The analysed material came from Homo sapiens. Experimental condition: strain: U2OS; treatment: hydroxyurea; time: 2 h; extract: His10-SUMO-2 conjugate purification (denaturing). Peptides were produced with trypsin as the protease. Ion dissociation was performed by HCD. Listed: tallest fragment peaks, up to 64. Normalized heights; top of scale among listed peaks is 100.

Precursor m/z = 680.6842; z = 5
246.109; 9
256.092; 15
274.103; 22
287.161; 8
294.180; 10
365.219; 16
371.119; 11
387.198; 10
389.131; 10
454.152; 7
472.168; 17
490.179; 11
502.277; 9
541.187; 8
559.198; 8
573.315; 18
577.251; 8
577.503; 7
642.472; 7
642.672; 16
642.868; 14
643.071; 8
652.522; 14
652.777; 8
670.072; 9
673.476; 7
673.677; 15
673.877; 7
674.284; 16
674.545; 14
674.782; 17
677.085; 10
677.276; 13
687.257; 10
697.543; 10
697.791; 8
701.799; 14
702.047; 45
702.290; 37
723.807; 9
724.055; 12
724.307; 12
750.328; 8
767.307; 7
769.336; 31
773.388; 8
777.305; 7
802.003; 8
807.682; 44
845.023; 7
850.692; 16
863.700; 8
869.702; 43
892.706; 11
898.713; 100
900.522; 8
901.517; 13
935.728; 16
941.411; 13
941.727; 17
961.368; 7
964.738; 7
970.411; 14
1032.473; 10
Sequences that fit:
1) DGTDTSQSGEDGGC[Carbamidomethyl]WQREREDSGDAEAHAFK selected as M+1 [90%]
Chemical formula: C135H200N44O58S
Calculated monoisotopic mass: 3397.3774 Da
Explained intensity: 51%
Bonds covered: 16 of 30
Taxon: Homo sapiens
Precursor neutral mass: 3398.385 Da (M+1 peak)
Stretches of unproven order: D1-T3, G13-D21, S22-D24, A25-E26, F30-K31
Labelled peaks:
246.109; 9 [a(3)]
256.092; 15 [b(3)-H2O]
274.103; 22 [b(3)]
287.161; 8 [y(5) 2+]
294.180; 10 [y(2)]
365.219; 16 [y(3)]
371.119; 11 [b(4)-H2O]
387.198; 10 [y(7) 2+]
389.131; 10 [b(4)]
454.152; 7 [n/a]
472.168; 17 [b(5)-H2O]
490.179; 11 [b(5)]
502.277; 9 [y(4)]
541.187; 8 [n/a]
559.198; 8 [b(6)-H2O]
573.315; 18 [y(5)]
577.251; 8 [n/a]
577.503; 7 [n/a]
642.472; 7 [n/a]
642.672; 16 [n/a]
642.868; 14 [n/a]
643.071; 8 [n/a]
652.522; 14 [n/a]
652.777; 8 [n/a]
670.072; 9 [n/a]
673.476; 7 [n/a]
673.677; 15 [n/a]
673.877; 7 [n/a]
674.284; 16 [n/a]
674.545; 14 [n/a]
674.782; 17 [n/a]
677.085; 10 [parent-NH3 5+]
677.276; 13 [n/a]
687.257; 10 [b(7)-H2O]
697.543; 10 [n/a]
697.791; 8 [n/a]
701.799; 14 [n/a]
702.047; 45 [n/a]
702.290; 37 [n/a]
723.807; 9 [n/a]
724.055; 12 [n/a]
724.307; 12 [n/a]
750.328; 8 [y(19) 3+]
767.307; 7 [n/a]
769.336; 31 [y(20) 3+]
773.388; 8 [y(7)]
777.305; 7 [n/a]
802.003; 8 [n/a]
807.682; 44 [y(21) 3+]
845.023; 7 [n/a]
850.692; 16 [y(22) 3+]
863.700; 8 [n/a]
869.702; 43 [y(23) 3+]
892.706; 11 [n/a]
898.713; 100 [y(24) 3+]
900.522; 8 [n/a]
901.517; 13 [n/a]
935.728; 16 [n/a]
941.411; 13 [y(25) 3+]
941.727; 17 [n/a]
961.368; 7 [n/a]
964.738; 7 [n/a]
970.411; 14 [y(26) 3+]
1032.473; 10 [y(10)]